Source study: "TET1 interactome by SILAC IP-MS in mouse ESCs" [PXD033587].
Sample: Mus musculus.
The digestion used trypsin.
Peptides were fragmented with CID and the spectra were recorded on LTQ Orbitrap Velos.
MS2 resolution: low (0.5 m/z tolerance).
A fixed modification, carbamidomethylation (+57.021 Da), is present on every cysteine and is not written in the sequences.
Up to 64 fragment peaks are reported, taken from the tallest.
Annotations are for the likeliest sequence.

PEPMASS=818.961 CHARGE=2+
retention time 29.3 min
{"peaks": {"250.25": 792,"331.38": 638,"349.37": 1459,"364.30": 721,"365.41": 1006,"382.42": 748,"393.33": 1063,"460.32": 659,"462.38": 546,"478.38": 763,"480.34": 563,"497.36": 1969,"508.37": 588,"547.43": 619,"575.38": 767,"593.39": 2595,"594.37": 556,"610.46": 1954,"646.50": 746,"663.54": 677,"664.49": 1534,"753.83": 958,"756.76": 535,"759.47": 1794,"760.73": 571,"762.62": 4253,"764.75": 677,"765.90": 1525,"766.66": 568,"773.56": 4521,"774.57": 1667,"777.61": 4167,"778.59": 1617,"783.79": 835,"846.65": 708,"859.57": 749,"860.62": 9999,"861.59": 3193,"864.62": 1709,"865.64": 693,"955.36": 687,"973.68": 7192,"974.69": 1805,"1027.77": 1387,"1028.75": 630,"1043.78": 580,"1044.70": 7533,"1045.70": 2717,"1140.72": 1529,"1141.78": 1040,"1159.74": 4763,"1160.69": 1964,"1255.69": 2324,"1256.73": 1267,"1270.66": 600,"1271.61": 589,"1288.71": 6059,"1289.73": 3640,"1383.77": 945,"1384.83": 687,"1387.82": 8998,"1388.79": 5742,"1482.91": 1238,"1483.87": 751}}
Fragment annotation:
ion	m/z
b2	250.25
b3-H2O	331.38
b3	349.37
y3-H2O	364.30
y3-NH3	365.41
y3	382.42
b4-H2O	460.32
b4	478.38
y4-NH3	480.34
y4	497.36
b5-H2O	575.38
b5	593.39
b5+i	594.37
y5	610.46
b6-H2O	646.50
b6	664.49
b7-H2O	759.47
y13(2+)	762.62
y6	773.56
y6+i	774.57
b7	777.61
b7+i	778.59
b8-H2O	846.65
y7	860.62
y7+i	861.59
b8	864.62
b8+i	865.64
y8	973.68
y8+i	974.69
b9	1027.77
b9+i	1028.75
y9	1044.70
y9+i	1045.70
b10	1140.72
b10+i	1141.78
y10	1159.74
y10+i	1160.69
b11	1255.69
b11+i	1256.73
y11-H2O	1270.66
y11-H2O+i	1271.61
y11	1288.71
y11+i	1289.73
b12	1383.77
b12+i	1384.83
y12	1387.82
y12+i	1388.79
b13	1482.91
b13+i	1483.87
Hits: {"LK(+8.01)VEDALSYLDQVK(+8.01)": "near certain"}
Chemical formula: C61[13C]12H121N13[15N]4O24
Matched intensity: 91%
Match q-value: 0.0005
Residues whose order the peaks leave open: none